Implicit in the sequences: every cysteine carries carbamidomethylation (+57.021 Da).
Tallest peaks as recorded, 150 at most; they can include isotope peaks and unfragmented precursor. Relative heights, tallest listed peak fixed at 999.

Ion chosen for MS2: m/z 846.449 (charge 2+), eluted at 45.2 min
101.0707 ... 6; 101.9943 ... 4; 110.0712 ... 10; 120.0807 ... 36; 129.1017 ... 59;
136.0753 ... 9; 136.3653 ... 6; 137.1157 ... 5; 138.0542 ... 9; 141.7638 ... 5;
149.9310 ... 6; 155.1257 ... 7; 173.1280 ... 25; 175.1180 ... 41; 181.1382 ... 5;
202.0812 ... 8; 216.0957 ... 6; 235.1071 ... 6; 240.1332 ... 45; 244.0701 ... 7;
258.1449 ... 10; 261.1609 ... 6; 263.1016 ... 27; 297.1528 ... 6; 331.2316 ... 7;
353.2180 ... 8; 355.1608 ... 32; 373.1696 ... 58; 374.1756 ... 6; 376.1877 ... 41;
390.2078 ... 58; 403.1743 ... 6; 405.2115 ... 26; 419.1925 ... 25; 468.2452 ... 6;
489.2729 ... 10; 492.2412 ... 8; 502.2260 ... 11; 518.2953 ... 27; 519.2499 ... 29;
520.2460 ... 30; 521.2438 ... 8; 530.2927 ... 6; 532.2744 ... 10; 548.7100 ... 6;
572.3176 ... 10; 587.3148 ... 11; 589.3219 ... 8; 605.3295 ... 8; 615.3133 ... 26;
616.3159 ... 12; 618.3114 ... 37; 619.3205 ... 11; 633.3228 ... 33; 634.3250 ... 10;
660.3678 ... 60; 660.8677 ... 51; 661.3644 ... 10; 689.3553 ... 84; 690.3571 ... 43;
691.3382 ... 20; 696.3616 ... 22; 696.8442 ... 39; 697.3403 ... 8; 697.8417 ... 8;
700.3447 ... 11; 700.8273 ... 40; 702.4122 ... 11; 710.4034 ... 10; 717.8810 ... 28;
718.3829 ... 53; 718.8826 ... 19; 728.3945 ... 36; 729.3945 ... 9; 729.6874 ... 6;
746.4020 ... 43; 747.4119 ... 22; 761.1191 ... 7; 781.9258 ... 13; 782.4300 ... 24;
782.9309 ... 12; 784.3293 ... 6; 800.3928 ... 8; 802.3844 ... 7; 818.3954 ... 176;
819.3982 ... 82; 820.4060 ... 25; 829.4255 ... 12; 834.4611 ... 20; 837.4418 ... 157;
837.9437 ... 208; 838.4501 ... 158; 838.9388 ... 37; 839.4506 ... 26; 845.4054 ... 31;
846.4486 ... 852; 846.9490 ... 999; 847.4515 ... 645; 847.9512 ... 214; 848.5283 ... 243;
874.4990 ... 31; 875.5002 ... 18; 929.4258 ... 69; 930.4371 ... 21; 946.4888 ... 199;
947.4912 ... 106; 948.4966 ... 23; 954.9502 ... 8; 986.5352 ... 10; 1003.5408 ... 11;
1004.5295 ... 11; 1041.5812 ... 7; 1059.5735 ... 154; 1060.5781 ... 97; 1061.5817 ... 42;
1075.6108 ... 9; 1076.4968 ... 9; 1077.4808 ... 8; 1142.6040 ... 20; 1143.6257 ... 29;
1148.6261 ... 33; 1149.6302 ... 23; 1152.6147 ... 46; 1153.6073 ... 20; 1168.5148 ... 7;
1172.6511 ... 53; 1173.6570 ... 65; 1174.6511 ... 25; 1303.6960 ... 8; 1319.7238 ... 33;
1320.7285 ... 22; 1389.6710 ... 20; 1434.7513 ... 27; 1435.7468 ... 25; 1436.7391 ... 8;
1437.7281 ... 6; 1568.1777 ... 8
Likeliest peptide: EKDFLLKEAVESQR
Match probability: 0.99
Elemental formula: C74H122N20O25; Calculated mass: 1690.8890 Da; Intensity explained: 79%; Bond coverage: 12 of 13; Order taken from the database: S12-Q13
Fragment assignments:
101.0707  imm Q
120.0807  imm F
175.1180  y1
216.0957  SQ internal
235.1071  DF-CO internal
240.1332  b2-H2O
258.1449  b2
261.1609  FL internal
263.1016  DF internal
355.1608  b3-H2O
373.1696  b3
374.1756  b3 M+1
376.1877  DFL internal
390.2078  y3
502.2260  b4-H2O
519.2499  y4
530.2927  y9^2+
605.3295  a5
615.3133  b5-H2O
616.3159  b5-H2O M+1
618.3114  y5
619.3205  y5 M+1
633.3228  b5
634.3250  b5 M+1
660.3678  y11^2+
660.8677  y11^2+ M+1
661.3644  y11^2+ M+2
689.3553  y6
690.3571  y6 M+1
717.8810  y12^2+
728.3945  b6-H2O
729.3945  b6-H2O M+1
746.4020  b6
747.4119  b6 M+1
781.9258  y13^2+
800.3928  y7-H2O
818.3954  y7
819.3982  y7 M+1
820.4060  y7 M+2
837.4418  p-H2O^2+
837.9437  p-NH3^2+
838.4501  p-NH3^2+ M+1
846.4486  p^2+
846.9490  p^2+ M+1
847.4515  p^2+ M+2
847.9512  p^2+ M+3
874.4990  b7
875.5002  b7 M+1
946.4888  y8
947.4912  y8 M+1
948.4966  y8 M+2
1003.5408  b8
1059.5735  y9
1060.5781  y9 M+1
1061.5817  y9 M+2
1172.6511  y10
1173.6570  b10
1174.6511  b10 M+1
1319.7238  y11
1320.7285  y11 M+1
1434.7513  y12
1435.7468  y12 M+1
1436.7391  y12 M+2

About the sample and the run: Species: Homo sapiens. Conditions of this sample: extract: whole proteome; method: triplex SILAC (light/medium/heavy), basic reversed-phase fractionation, Q Exactive; silac mix: light lenalidomide 1 uM, medium lenalidomide 10 uM, heavy DMSO; fraction: 21. Digestion protease: trypsin. Which fragmentation method? HCD.